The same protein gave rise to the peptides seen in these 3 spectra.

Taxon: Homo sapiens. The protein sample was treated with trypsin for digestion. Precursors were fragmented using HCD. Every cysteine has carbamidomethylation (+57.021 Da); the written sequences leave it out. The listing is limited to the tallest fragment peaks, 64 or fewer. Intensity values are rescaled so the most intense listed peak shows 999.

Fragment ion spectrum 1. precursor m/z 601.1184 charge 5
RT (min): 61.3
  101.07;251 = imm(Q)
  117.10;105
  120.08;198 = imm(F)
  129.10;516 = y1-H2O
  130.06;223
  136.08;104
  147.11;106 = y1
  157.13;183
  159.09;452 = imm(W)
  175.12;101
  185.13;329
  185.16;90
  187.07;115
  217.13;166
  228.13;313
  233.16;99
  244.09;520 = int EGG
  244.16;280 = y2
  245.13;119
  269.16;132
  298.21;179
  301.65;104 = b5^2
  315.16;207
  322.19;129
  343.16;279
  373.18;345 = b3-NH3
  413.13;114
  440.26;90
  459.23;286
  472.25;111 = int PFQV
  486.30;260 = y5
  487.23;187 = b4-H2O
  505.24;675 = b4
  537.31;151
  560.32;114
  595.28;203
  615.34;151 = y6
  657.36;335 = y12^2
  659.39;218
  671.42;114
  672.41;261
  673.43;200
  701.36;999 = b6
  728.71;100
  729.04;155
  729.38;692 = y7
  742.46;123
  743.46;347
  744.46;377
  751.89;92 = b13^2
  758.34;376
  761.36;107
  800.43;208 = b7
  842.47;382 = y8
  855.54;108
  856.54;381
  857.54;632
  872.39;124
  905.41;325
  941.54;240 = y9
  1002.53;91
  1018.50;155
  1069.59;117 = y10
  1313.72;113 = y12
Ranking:
  KFNDPVVQADM[Oxidation]KLWPFQVINEGGKPK, confident, 99%

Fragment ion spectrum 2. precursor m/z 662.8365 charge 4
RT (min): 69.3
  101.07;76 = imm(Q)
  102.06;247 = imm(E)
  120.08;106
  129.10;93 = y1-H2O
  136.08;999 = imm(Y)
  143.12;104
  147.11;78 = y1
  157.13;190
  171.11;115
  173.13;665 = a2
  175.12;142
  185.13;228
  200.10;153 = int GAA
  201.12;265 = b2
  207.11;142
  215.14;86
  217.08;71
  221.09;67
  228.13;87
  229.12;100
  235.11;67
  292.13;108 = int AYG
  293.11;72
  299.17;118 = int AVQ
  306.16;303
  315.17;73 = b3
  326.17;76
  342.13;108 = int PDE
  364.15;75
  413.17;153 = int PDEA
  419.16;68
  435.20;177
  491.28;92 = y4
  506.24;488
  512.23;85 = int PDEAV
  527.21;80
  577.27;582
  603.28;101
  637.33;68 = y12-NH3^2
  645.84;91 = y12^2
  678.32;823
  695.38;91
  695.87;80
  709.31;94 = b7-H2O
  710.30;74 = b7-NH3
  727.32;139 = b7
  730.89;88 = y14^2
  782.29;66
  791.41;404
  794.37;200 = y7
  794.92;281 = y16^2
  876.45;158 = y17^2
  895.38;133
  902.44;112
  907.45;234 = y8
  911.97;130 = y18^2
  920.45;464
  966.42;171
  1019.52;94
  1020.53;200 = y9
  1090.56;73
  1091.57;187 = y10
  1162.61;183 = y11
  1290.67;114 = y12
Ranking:
  SINPDEAVAYGAAVQAAILMGDKSEK, confident, 99%

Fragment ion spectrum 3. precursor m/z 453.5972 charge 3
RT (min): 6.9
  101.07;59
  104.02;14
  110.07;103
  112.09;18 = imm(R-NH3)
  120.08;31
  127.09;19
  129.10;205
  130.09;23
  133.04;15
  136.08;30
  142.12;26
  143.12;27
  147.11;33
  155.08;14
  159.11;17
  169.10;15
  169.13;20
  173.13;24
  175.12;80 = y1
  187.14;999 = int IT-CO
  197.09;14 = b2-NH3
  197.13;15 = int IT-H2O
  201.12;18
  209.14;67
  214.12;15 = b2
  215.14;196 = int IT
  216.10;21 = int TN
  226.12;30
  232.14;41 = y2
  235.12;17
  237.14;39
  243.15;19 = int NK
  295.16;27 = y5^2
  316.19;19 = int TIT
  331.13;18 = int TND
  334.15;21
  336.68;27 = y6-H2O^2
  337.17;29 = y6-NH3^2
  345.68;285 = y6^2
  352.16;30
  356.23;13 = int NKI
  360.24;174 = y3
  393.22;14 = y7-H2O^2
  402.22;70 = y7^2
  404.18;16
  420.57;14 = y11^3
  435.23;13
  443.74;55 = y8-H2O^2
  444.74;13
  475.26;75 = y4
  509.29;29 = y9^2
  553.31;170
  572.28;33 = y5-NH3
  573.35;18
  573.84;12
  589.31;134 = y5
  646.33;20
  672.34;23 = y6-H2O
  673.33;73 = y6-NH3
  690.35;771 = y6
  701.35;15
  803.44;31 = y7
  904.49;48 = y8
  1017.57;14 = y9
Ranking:
  VNKITITNDKGR, confident, 99%

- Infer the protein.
  Heat shock 70 kDa protein 1-like (HSPA1L, P34931).

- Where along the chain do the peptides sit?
  KFNDPVVQADMKLWPFQVINEGGKPK (79-104), SINPDEAVAYGAAVQAAILMGDKSEK (364-389), VNKITITNDKGR (500-511).

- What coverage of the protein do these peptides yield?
  Coverage = 64/641 residues = 10%.